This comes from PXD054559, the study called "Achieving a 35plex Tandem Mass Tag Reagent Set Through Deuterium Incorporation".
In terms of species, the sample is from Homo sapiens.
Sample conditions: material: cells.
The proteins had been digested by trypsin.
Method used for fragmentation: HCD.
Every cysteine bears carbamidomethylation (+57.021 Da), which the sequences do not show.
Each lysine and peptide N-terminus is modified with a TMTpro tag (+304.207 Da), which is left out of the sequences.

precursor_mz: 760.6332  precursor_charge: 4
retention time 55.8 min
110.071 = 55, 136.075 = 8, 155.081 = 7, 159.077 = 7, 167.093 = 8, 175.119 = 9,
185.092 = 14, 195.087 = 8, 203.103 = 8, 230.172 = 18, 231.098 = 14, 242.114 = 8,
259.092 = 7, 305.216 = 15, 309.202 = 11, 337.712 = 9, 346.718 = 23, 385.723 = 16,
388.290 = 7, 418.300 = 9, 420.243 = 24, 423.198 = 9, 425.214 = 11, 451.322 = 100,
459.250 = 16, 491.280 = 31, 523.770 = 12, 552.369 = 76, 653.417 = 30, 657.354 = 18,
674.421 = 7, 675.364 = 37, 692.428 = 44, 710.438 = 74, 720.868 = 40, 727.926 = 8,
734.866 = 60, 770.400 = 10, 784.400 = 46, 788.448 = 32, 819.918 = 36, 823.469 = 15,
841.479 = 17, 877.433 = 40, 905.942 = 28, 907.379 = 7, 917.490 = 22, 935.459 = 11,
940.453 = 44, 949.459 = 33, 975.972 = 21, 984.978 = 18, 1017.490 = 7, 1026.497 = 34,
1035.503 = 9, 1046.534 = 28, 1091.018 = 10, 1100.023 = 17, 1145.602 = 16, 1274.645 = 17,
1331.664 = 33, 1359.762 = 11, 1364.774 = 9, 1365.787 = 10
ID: DAPSLEEVEGHVADGSATEMGTTK
Certainty: confident, 99%
Lower-ranked matches: nothing close
Modified residues: only the fixed ones
Formula: C115[13C]14H209N29[15N]4O48S
Backbone bonds with an ion: 22 of 23
From protein: Condensin complex subunit 2 (NCAPH, Q15003)
Precursor neutral mass: 3038.504 Da
Residues the ladder does not order: P3-S4
Ions assigned:
110.071 immonium H
159.077 int SA
167.093 int GH-CO
185.092 int PS
195.087 int GH
203.103 int TT
231.098 int TE
259.092 int EE
305.216 whole tag
346.718 y4-H2O²⁺
420.243 b1
423.198 int VEGH
451.322 y1
491.280 b2
552.369 y2
653.417 y3
657.354 b4-H2O
675.364 b4
692.428 y4-H2O
710.438 y4
734.866 b11²⁺
784.400 b12²⁺
788.448 b5
819.918 b13²⁺
823.469 y5-H2O
841.479 y5
877.433 b14²⁺
905.942 b15²⁺
917.490 b6
940.453 b16-H2O²⁺
949.459 b16²⁺
975.972 b17-H2O²⁺
984.978 b17²⁺
1026.497 b18-H2O²⁺
1035.503 b18²⁺
1046.534 b7
1091.018 b19-H2O²⁺
1100.023 b19²⁺
1145.602 b8
1274.645 b9
1331.664 b10